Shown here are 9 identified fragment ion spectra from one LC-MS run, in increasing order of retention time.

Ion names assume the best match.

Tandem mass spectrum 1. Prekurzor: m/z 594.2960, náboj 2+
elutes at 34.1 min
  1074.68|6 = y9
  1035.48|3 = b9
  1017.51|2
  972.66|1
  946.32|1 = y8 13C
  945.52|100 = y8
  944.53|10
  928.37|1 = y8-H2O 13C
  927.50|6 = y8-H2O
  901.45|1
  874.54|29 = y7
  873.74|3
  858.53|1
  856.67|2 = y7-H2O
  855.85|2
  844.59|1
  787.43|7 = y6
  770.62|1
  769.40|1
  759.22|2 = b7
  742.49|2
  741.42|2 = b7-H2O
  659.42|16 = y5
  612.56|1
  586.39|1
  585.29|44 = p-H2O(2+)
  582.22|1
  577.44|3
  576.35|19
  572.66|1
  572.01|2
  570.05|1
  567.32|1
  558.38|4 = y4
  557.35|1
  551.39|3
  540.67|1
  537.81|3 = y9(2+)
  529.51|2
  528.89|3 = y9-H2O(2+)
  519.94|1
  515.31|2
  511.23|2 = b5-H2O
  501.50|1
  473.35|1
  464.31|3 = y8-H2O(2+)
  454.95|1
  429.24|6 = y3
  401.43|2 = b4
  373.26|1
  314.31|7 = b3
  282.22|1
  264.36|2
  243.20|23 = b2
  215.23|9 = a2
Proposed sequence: IEASQTEFEK(+6), near certain
Theoretical neutral mass: 1186.5813 Da
Bonds covered: 8 of 9
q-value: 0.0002
Species: Mus musculus

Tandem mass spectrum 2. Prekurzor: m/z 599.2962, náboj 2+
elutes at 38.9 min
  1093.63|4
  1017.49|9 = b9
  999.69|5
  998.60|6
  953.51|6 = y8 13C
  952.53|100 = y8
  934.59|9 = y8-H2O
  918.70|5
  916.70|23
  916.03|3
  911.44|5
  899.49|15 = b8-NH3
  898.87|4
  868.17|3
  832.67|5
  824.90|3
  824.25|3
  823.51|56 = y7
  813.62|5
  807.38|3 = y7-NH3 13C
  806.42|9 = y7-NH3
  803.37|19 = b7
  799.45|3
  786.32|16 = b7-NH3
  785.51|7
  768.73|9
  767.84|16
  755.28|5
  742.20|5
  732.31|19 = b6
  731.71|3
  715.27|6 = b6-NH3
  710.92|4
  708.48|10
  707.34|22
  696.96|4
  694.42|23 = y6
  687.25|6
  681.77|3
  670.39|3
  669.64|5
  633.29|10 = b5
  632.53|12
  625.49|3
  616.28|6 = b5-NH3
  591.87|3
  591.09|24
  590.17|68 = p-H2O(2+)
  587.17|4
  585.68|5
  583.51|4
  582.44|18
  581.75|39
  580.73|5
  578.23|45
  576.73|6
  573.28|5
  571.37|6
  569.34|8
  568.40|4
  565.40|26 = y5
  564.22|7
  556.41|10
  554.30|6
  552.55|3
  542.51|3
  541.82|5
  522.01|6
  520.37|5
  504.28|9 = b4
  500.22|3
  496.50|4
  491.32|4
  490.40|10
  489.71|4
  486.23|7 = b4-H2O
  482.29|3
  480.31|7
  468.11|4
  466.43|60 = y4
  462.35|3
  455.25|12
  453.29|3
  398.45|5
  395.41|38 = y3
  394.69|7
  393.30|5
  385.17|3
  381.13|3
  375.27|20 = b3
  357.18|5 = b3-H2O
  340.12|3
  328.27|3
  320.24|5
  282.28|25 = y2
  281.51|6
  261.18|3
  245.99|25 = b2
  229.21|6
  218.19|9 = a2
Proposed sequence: NMEEEVAITR(+6), near certain
Theoretical neutral mass: 1196.5803 Da
Bonds covered: 8 of 9
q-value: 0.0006
Species: Mus musculus

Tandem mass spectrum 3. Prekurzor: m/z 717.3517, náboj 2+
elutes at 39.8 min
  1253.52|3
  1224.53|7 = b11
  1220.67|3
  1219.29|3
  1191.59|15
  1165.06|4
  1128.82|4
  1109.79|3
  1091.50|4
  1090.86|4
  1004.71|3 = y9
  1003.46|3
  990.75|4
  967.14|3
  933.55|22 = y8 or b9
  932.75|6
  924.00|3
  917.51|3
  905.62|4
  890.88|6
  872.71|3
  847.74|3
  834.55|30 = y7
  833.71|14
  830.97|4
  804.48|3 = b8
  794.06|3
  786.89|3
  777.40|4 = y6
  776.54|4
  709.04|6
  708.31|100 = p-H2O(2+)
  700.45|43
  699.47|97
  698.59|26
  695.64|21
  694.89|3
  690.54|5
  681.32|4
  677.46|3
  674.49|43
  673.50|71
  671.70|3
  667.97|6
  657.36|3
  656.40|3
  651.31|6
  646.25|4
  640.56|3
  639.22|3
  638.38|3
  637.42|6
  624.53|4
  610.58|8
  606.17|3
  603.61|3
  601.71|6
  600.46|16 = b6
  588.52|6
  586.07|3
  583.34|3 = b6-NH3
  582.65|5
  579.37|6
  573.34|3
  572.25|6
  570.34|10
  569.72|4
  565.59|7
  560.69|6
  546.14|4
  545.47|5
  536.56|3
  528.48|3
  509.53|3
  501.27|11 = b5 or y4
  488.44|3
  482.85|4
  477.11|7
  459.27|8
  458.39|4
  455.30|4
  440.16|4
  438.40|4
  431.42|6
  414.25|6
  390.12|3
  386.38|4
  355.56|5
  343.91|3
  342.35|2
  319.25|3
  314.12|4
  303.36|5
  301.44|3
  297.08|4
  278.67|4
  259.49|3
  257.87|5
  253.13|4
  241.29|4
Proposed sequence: VDQSAVGFEYQGK(+6), near certain
Theoretical neutral mass: 1432.6930 Da
Bonds covered: 5 of 12
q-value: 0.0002
Species: Mus musculus

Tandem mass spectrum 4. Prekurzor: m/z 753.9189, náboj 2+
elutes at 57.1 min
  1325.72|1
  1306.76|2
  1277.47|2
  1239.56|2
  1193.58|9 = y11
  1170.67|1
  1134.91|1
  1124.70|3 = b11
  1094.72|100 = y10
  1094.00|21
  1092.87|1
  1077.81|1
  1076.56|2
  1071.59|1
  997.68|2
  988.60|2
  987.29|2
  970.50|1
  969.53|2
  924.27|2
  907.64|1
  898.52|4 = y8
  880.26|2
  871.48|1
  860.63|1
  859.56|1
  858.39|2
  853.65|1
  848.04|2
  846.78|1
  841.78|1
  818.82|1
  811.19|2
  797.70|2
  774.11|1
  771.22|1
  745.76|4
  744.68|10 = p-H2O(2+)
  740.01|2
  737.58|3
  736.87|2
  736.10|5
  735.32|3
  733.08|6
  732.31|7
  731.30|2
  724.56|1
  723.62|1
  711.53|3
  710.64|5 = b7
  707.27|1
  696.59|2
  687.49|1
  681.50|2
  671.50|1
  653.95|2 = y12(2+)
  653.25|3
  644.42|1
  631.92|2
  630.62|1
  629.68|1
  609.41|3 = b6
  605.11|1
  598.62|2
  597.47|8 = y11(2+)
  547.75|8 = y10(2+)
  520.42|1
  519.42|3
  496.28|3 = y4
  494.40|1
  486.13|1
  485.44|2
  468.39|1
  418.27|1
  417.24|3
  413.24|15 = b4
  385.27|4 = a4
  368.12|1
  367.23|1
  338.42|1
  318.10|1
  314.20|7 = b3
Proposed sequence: AEIVPVTTTVLDDK(+6), near certain
Theoretical neutral mass: 1505.8284 Da
Bonds covered: 7 of 13
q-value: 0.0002
Species: Mus musculus

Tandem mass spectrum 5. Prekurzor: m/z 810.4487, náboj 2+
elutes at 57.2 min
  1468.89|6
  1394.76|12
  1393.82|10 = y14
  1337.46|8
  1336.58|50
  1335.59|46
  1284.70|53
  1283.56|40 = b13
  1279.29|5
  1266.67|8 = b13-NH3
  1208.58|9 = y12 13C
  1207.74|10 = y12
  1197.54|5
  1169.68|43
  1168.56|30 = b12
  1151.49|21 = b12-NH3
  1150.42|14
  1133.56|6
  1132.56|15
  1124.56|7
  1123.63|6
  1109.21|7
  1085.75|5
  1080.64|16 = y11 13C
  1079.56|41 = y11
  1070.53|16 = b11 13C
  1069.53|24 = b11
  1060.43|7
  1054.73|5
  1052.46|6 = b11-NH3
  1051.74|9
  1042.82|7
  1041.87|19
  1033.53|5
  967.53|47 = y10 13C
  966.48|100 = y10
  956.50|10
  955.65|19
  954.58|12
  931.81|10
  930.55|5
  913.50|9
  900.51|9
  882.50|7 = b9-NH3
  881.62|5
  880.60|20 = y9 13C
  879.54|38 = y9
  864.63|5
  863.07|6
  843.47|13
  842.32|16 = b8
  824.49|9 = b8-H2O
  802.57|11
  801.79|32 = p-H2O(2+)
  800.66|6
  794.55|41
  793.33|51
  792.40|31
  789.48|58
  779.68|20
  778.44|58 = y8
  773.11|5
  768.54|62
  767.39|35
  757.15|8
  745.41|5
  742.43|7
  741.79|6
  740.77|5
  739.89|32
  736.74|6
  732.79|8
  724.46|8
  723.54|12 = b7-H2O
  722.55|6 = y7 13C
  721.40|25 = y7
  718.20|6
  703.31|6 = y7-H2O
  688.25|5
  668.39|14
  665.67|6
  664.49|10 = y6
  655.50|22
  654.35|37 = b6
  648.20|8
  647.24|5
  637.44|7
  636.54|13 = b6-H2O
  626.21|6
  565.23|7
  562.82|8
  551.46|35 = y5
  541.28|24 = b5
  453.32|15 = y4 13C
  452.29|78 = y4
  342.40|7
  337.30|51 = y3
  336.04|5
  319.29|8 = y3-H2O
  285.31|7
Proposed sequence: LLDAQLSTGGIVDPSK(+6), near certain
Theoretical neutral mass: 1618.8873 Da
Bonds covered: 11 of 15
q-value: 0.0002
Species: Mus musculus

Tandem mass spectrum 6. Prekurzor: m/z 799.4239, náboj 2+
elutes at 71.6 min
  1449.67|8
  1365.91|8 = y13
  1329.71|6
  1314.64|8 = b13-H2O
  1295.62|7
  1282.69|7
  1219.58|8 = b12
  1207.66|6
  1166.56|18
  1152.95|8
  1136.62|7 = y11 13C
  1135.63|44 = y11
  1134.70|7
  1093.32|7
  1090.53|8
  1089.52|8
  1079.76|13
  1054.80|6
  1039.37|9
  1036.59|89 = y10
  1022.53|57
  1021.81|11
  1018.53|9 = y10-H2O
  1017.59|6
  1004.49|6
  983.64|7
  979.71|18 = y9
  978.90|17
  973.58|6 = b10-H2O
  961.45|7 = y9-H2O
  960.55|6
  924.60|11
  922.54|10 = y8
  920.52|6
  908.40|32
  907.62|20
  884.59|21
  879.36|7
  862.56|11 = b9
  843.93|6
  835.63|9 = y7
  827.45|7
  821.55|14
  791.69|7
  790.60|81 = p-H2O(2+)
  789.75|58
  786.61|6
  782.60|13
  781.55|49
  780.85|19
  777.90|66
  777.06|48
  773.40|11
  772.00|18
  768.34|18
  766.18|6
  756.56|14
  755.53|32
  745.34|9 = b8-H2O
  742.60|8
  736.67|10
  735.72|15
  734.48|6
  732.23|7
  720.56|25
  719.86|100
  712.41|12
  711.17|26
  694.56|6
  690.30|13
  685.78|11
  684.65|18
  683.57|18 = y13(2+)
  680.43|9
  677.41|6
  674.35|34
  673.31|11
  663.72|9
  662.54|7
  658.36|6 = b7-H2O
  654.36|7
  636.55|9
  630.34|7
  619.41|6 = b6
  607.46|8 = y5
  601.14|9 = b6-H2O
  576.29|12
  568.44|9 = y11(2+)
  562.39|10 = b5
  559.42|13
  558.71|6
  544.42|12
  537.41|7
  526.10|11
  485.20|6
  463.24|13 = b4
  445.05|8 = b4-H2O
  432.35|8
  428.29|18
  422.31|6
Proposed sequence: TMTEVGGSVEDLILK(+6), near certain
Theoretical neutral mass: 1596.8376 Da
Bonds covered: 9 of 14
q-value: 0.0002
Species: Mus musculus

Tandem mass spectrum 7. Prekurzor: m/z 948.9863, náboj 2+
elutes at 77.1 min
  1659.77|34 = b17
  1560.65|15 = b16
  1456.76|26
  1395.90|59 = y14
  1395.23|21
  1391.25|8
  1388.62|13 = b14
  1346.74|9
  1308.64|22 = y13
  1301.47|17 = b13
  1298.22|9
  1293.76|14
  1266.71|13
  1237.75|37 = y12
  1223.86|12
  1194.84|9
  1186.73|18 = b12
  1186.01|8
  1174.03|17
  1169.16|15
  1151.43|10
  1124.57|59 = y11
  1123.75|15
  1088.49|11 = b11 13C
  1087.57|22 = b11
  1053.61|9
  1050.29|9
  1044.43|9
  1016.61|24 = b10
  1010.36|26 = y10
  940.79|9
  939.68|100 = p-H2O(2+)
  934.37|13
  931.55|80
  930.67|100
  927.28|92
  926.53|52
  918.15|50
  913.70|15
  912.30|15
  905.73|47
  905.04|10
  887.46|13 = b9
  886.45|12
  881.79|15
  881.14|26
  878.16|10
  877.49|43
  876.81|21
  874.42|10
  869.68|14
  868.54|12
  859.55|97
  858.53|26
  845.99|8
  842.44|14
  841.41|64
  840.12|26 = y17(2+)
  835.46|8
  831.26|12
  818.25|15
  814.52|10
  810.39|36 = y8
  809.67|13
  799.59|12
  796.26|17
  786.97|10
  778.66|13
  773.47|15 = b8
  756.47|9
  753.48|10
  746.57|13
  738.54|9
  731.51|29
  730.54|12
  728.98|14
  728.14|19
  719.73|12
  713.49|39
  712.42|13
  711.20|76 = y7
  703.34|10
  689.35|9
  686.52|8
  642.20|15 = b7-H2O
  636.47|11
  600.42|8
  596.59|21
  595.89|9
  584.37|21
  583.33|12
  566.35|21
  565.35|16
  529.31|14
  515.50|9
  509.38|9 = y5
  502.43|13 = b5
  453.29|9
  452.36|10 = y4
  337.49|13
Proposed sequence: FALGISAINEAVDSGDVGR(+6), near certain
Theoretical neutral mass: 1895.9684 Da
Bonds covered: 14 of 18
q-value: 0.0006
Species: Mus musculus

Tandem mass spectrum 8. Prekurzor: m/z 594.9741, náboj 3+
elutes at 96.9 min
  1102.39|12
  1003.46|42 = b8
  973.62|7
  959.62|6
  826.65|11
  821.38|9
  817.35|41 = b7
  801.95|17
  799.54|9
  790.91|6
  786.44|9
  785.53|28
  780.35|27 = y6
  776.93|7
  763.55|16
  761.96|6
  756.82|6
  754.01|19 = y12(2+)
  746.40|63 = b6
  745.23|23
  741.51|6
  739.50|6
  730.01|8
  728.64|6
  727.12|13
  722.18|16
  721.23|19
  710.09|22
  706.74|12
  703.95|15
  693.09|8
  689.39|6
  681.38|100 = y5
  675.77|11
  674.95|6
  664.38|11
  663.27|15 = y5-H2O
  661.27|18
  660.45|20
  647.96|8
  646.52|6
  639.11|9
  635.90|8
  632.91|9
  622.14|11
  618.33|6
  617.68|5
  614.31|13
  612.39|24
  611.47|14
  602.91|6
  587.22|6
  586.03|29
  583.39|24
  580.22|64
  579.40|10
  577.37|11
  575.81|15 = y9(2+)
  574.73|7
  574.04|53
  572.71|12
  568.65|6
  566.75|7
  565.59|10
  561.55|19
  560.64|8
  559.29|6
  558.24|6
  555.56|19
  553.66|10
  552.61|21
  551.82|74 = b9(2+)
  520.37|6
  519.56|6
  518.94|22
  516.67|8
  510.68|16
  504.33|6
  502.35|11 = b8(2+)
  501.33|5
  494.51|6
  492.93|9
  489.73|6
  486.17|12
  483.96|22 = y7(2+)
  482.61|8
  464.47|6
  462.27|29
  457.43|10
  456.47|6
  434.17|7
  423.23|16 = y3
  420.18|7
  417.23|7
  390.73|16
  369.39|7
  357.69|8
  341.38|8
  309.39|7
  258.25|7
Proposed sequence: YLQDLLAWVEENQR(+6), near certain
Theoretical neutral mass: 1781.9044 Da
Bonds covered: 7 of 13
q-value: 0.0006
Species: Mus musculus

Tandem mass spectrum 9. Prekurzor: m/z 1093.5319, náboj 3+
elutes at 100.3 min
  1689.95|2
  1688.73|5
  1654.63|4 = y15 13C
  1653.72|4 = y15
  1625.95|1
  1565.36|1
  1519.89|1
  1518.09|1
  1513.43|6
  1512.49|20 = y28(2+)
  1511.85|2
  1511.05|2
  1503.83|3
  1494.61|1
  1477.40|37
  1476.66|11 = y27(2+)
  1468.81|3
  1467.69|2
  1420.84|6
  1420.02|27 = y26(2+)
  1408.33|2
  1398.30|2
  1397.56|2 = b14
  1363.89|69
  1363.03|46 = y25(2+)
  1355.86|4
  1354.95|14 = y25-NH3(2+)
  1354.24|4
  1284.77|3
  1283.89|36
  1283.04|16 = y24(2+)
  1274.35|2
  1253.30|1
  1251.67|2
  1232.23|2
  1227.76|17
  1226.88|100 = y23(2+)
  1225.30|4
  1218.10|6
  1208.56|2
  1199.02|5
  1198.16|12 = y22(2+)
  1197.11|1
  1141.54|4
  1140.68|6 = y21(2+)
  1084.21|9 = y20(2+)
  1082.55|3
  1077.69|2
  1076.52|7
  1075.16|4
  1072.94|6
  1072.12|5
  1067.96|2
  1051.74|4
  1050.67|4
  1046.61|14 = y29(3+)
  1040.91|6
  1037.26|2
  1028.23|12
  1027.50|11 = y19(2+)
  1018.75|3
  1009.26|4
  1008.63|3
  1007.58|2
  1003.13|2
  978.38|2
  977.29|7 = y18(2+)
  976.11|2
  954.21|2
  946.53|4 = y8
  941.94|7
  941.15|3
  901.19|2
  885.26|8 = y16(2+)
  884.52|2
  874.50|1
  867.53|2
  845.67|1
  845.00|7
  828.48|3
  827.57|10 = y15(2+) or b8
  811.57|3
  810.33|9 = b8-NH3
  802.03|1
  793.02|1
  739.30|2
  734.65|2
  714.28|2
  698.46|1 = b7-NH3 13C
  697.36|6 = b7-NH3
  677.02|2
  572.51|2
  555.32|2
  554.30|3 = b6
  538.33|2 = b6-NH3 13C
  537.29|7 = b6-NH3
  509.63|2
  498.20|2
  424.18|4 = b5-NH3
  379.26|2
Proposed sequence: AAIANLC(cam)IGDLITAIDGEDTSSMTHLEAQNK(+6), near certain
Theoretical neutral mass: 3277.5902 Da
Bonds covered: 16 of 30
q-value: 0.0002
Species: Mus musculus

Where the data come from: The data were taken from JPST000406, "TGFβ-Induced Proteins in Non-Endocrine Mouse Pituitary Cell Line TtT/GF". Sample species: Mus musculus. Sample details: strain: TtT/GF; material: cultured cells; silac mix: vehicle (light) and TGFβ (heavy); fraction: fraction 2. Protease used: trypsin. Mass spectrometer: LTQ Orbitrap. Expect fragment mass errors of up to 0.5 m/z.